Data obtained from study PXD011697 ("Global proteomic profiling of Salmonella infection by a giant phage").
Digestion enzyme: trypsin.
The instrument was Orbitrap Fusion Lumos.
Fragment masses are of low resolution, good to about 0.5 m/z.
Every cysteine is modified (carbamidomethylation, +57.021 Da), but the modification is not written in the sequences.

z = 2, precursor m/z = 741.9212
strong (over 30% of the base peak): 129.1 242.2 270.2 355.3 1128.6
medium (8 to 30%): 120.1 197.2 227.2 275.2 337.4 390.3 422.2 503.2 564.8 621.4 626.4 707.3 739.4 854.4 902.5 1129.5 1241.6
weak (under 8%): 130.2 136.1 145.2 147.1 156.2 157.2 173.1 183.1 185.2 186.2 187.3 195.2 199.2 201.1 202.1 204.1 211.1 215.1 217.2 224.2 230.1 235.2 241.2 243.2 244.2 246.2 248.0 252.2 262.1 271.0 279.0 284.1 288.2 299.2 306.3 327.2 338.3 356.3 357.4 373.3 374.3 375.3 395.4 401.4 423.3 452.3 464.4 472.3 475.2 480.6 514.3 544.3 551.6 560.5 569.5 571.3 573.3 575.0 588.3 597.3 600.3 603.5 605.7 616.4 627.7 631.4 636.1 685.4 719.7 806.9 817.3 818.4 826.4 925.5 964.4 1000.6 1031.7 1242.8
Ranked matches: {"IKLPEYLGFFAGK": "high"}
Modifications: none; Precursor error: -0.3 ppm; Matched intensity: 56%; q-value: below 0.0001; Measured neutral mass: 1481.828 Da; Order taken from the database: I1-K2, G8-F9
Peak identities:
120.1,imm F
129.1,y1-H2O
136.1,imm Y
147.1,y1
204.1,y2
224.2,b2-H2O
242.2,b2
275.2,y3
327.2,a3
337.4,b3-H2O
355.3,b3
356.3,b3 iso1
422.2,y4
452.3,b4
564.8,y10^2+
621.4,y11^2+
626.4,y6
739.4,y7
902.5,y8
1128.6,y10
1129.5,y10 iso1
1241.6,y11
1242.8,y11 iso1